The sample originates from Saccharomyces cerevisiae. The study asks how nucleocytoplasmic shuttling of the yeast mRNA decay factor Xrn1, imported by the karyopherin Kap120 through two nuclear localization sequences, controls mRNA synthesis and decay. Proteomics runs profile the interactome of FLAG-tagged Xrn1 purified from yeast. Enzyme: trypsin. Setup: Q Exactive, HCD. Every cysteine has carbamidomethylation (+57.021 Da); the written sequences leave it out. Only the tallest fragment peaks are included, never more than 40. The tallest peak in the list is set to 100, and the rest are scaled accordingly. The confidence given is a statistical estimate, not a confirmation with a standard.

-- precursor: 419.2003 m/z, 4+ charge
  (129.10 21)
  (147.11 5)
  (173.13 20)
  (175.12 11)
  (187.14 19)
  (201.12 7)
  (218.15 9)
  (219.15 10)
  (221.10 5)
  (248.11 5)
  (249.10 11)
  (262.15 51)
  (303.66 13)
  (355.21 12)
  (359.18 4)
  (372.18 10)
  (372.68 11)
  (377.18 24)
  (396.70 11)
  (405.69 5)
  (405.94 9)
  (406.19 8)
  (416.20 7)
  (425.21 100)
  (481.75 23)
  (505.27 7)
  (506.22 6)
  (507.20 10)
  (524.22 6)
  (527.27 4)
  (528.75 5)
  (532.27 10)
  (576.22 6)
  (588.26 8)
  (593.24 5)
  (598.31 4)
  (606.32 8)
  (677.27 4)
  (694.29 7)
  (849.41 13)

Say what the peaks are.
y8^2+ 425.21, y2 262.15, y3 377.18, y9^2+ 481.75, y8 849.41, y5^2+ 303.66, b2-17 249.10, y1 175.12, y7^2+ 396.70, y10^2+ 532.27, b5-17 507.20, y5 606.32, y8-18^2+ 416.20, y4 505.27, b7-18 694.29, b5 524.22, b5-18 506.22, b6-18 593.24, b2-18 248.11, y6-18^2+ 359.18

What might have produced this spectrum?
QHSNGSTIGGETKN[Deamidated]SR (almost certain, 99%)

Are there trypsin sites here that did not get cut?
Missed cleavages: 1; C-terminal to K13.

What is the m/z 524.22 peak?
The peak at m/z 524.22 is assigned to b5, which represents the first 5 residues (QHSNG), charge 1+.